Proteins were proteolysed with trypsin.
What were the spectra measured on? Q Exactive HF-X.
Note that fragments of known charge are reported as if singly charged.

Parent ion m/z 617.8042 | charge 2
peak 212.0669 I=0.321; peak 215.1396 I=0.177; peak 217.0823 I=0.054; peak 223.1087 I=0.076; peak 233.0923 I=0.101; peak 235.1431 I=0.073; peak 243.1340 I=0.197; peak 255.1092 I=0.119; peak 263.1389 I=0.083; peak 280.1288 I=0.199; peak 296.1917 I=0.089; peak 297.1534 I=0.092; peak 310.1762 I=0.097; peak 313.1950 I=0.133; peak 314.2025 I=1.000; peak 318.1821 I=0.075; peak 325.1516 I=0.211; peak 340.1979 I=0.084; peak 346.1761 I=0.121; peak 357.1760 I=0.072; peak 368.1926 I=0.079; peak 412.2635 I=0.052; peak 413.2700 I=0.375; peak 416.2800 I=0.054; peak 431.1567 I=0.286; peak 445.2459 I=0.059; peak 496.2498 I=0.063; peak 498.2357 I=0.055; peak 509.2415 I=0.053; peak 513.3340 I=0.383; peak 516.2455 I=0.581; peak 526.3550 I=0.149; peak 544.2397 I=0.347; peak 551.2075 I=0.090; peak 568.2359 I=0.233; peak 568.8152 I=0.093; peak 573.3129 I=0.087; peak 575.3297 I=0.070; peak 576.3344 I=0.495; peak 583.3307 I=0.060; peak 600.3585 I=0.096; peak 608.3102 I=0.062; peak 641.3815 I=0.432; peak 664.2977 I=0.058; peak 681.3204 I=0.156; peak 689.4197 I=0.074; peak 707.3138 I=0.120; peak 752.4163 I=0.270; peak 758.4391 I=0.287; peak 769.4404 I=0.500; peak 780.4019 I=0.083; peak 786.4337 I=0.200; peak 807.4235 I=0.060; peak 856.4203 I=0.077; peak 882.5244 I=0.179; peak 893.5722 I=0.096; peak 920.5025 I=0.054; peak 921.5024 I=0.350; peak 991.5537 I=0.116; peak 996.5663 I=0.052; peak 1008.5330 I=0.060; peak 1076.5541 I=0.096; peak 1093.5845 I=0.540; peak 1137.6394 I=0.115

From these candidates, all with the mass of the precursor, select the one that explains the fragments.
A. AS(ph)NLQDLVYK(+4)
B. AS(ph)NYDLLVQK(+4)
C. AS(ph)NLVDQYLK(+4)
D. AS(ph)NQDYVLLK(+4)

A

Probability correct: 99%
Identified fragments: {"255.1092": "b(3)-H3PO4", "296.1917": "y(2)-H2O", "314.2025": "y(2)", "357.1760": "internal-LQD", "368.1926": "b(4)-H3PO4", "413.2700": "y(3)", "496.2498": "b(5)-H3PO4", "526.3550": "y(4)", "568.8152": "precursor-H3PO4(2+)", "641.3815": "y(5)", "752.4163": "y(6)-NH3", "769.4404": "y(6)", "882.5244": "y(7)", "996.5663": "y(8)"}